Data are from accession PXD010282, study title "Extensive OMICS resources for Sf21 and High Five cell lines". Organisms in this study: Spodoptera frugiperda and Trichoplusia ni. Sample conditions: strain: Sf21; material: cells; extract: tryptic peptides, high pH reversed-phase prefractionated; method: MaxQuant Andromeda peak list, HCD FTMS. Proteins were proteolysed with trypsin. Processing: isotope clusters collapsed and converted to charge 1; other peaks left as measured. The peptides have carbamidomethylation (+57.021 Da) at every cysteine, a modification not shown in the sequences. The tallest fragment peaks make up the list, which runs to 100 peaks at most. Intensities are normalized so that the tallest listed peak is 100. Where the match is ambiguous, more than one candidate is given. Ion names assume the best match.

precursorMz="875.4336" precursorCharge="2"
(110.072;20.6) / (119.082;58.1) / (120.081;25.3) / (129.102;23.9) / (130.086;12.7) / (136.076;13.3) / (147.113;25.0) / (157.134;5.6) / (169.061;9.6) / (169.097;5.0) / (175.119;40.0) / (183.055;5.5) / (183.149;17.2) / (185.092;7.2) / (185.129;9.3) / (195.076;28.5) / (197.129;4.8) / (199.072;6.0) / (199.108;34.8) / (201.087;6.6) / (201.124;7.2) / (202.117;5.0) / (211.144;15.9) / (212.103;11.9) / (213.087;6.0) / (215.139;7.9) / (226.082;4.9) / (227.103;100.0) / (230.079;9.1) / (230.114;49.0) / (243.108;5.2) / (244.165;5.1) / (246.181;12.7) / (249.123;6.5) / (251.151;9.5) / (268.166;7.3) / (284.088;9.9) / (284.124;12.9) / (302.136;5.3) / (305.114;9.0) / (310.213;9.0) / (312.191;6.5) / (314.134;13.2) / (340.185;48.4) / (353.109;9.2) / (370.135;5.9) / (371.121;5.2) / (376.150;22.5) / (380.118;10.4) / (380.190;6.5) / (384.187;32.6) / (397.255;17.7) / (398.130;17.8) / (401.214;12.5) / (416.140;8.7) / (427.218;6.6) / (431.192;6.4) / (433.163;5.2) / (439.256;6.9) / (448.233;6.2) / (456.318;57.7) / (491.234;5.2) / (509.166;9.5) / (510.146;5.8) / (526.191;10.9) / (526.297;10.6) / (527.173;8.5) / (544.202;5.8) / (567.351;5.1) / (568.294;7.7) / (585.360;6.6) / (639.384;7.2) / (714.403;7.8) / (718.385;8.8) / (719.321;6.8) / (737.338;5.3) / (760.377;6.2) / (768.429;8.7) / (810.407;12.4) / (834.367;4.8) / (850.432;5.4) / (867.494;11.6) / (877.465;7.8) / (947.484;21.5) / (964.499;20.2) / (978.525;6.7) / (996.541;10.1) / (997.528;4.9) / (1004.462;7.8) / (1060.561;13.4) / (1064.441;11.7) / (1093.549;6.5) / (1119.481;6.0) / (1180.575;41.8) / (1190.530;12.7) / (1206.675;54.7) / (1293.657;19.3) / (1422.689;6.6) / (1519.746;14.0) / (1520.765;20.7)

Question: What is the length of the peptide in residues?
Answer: It contains 15 residues.

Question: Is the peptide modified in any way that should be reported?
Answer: Negative.

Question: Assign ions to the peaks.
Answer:
| m/z | ion |
|---|---|
| 147.113 | y1 |
| 397.255 | y3 |
| 526.297 | y4 |
| 639.384 | y5 |
| 768.429 | y6 |
| 867.494 | y7 |
| 996.541 | y8 |
| 1206.675 | y10 |
| 416.140 | b4 |
| 544.202 | b5 |
| 129.102 | y1-H2O |
| 130.086 | y1-NH3 |
| 978.525 | y8-H2O |
| 169.061 | b2-H2O |
| 284.088 | b3-H2O |
| 398.130 | b4-H2O |
| 526.191 | b5-H2O |
| 527.173 | b5-NH3 |
| 737.338 | b13-NH3 2+ |
| 110.072 | imm H |

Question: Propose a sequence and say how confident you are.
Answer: EGDNQPIEVEIEHIK - 0.99
Likely also present: TQPEISESYEEPLVK (2+, m/z 874.93): b2 230.114, y2 246.181, y4 456.318, y5 585.360, y6 714.403, y7 877.465, y8 964.499, y9 1093.549, y10 1180.575, y11 1293.657, y13 1519.746